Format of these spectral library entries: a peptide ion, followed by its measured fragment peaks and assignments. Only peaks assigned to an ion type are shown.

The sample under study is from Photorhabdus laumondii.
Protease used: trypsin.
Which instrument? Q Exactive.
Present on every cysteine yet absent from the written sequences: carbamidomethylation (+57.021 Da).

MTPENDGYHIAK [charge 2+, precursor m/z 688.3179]
m/z 104.053 I 7 [immonium M]
m/z 110.072 I 5 [immonium H]
m/z 129.103 I 8 [y1-H2O+]
m/z 130.087 I 4 [y1-NH3+]
m/z 147.113 I 9 [y1+]
m/z 199.108 I 18 [int(TP)]
m/z 205.101 I 35 [a2+]
m/z 218.150 I 21 [y2+]
m/z 227.103 I 22 [int(PE)]
m/z 233.096 I 20 [b2+]
m/z 251.150 I 3 [int(HI)]
m/z 331.234 I 7 [y3+]
m/z 341.146 I 5 [int(PEN)]
m/z 456.173 I 7 [int(PEND)]
m/z 468.293 I 9 [y4+]
m/z 523.751 I 3 [y9++]
m/z 563.270 I 7 [y10-H2O++]
m/z 563.766 I 9 [y10-NH3++]
m/z 572.275 I 100 [y10++]
m/z 622.799 I 7 [y11++]
m/z 679.312 I 3 [prec-H2O++]
m/z 679.812 I 3 [prec-NH3++]
m/z 803.407 I 6 [y7+]
m/z 900.421 I 3 [y8-NH3+]
m/z 917.447 I 26 [y8+]
m/z 1028.478 I 3 [y9-H2O+]
m/z 1046.492 I 15 [y9+]
m/z 1143.544 I 40 [y10+]
Probability correct: 99%

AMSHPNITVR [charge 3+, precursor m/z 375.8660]
m/z 86.097 I 32 [immonium L/I]
m/z 104.053 I 6 [immonium M]
m/z 110.072 I 32 [immonium H]
m/z 175.090 I 35 [a2+]
m/z 175.119 I 13 [y1+]
m/z 197.104 I 14 [int(SH-CO)]
m/z 203.085 I 6 [b2+]
m/z 207.088 I 4 [int(SH-H2O)]
m/z 212.103 I 9 [int(PN)]
m/z 225.098 I 62 [int(SH)]
m/z 274.186 I 3 [y2+]
m/z 325.188 I 4 [int(PNI)]
m/z 338.127 I 9 [int(MSH-H2O)]
m/z 350.212 I 10 [y6++]
m/z 356.139 I 7 [int(MSH)]
m/z 409.736 I 5 [y7-H2O++]
m/z 418.741 I 12 [y7++]
m/z 462.256 I 15 [y8++]
m/z 488.320 I 5 [y4+]
m/z 518.773 I 3 [y9-H2O++]
m/z 527.776 I 16 [y9++]
m/z 602.364 I 7 [y5+]
m/z 682.387 I 4 [y6-NH3+]
m/z 699.415 I 100 [y6+]
Probability correct: 99%

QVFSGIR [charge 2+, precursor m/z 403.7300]
m/z 72.082 I 18 [immonium V]
m/z 84.045 I 6 [immonium Q-NH3]
m/z 86.097 I 14 [immonium L/I]
m/z 101.072 I 9 [a1+]
m/z 112.088 I 1 [immonium R-NH3]
m/z 120.081 I 100 [immonium F]
m/z 158.092 I 4 [y1-NH3+]
m/z 175.119 I 21 [y1+]
m/z 200.140 I 40 [a2+]
m/z 207.113 I 9 [int(FS-CO)]
m/z 210.124 I 22 [b2-H2O+]
m/z 211.108 I 6 [b2-NH3+]
m/z 228.135 I 8 [b2+]
m/z 235.107 I 6 [int(FS)]
m/z 281.161 I 3 [y5-H2O++]
m/z 288.203 I 5 [y2+]
m/z 290.167 I 9 [y5++]
m/z 328.199 I 3 [y3-NH3+]
m/z 345.225 I 32 [y3+]
m/z 357.192 I 2 [b3-H2O+]
m/z 394.725 I 69 [prec-H2O++]
m/z 414.246 I 3 [y4-H2O+]
m/z 415.231 I 3 [y4-NH3+]
m/z 432.257 I 72 [y4+]
m/z 501.247 I 4 [b5-H2O+]
m/z 561.317 I 4 [y5-H2O+]
m/z 562.305 I 3 [y5-NH3+]
m/z 579.326 I 93 [y5+]
m/z 678.397 I 6 [y6+]
Probability correct: 99%